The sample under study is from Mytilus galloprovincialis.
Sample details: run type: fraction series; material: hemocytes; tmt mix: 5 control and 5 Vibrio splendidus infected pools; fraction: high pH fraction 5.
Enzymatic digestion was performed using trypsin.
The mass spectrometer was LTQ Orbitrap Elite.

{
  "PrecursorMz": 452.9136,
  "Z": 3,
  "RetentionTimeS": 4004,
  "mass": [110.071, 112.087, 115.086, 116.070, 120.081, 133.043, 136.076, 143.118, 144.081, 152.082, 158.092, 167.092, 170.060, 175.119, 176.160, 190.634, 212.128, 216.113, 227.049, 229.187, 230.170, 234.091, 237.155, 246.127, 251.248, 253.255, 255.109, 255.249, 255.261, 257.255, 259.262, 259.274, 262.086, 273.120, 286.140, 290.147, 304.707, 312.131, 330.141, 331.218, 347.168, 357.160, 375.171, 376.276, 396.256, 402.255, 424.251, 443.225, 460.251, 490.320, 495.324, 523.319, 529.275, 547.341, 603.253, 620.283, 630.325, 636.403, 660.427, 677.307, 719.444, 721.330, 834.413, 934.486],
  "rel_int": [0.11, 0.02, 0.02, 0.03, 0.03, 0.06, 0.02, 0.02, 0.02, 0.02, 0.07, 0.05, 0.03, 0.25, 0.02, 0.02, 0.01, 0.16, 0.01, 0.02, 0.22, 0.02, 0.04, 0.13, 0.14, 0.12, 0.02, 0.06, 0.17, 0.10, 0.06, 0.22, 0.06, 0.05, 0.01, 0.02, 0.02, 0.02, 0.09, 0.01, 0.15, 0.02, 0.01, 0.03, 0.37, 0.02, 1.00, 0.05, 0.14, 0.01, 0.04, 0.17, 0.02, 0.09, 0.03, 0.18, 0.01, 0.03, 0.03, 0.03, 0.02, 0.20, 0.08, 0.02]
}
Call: [+229.1629]-H[+57.0215]VLTC[+57.0215]LGDR
Match probability: 90%
Molecular formula: C54[13C]4H98N17[15N]O17S
Theoretical neutral mass: 1355.7183 Da
Error: +0.5 ppm
Protein: Sulfhydryl light chain (MGAL_10B060016, A0A8B6FY03)
Residues: 108-116
What each peak is: y1 (175.119); y2 (290.147); y3 (347.168); y4 (460.251); y5 (620.283); y6 (721.330); y7 (834.413); b1 (424.251); b2 (523.319); b3 (636.403); y1-NH3 (158.092); y2-NH3 (273.120); y3-NH3 (330.141); y4-NH3 (443.225); y5-NH3 (603.253); b4-H2O (719.444); a1 (396.256); a2 (495.324); int TC[+57.0215]-CO (234.091); int TC[+57.0215] (262.086); int LGD (286.140); int LTC[+57.0215]-H2O (357.160); int LTC[+57.0215] (375.171); immonium H (110.071); immonium R-NH3 (112.087); immonium C(cam) (133.043); tag ion (230.170)